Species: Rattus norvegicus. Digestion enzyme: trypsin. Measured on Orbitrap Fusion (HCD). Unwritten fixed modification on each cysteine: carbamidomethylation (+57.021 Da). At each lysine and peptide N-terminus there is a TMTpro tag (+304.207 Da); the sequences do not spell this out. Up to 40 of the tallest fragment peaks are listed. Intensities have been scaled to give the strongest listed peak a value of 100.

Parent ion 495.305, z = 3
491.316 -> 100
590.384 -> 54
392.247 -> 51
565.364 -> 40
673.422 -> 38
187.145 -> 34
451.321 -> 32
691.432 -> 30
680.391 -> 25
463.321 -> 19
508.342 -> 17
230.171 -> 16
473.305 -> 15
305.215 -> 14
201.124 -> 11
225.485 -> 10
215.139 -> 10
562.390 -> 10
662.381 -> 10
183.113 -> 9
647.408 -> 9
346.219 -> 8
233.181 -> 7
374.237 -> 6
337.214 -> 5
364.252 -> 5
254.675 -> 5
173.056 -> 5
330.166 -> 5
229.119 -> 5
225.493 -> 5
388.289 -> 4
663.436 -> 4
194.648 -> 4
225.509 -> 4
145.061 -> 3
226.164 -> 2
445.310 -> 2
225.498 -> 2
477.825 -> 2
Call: SVVTLDGGK (high, 99%)
Mods: only the fixed ones; Calculated mass: 1482.8903 Da; Matched intensity: 87%; Cleavages seen: 8 of 8; Order not shown by the fragments: none
Peak identities:
b2	491.316
b3	590.384
b1	392.247
y3	565.364
b4-H2O	673.422
internal TL-CO	187.145
y1	451.321
b4	691.432
y4	680.391
a2	463.321
y2	508.342
b2-H2O	473.305
cleaved tag	305.215
internal VT	201.124
internal TL	215.139
a3	562.390
y4-H2O	662.381
internal VT-H2O	183.113
a1	364.252
y2++	254.675
internal DG	173.056
internal TLD	330.166
internal LD	229.119
a4	663.436
internal DG-CO	145.061
y1++	226.164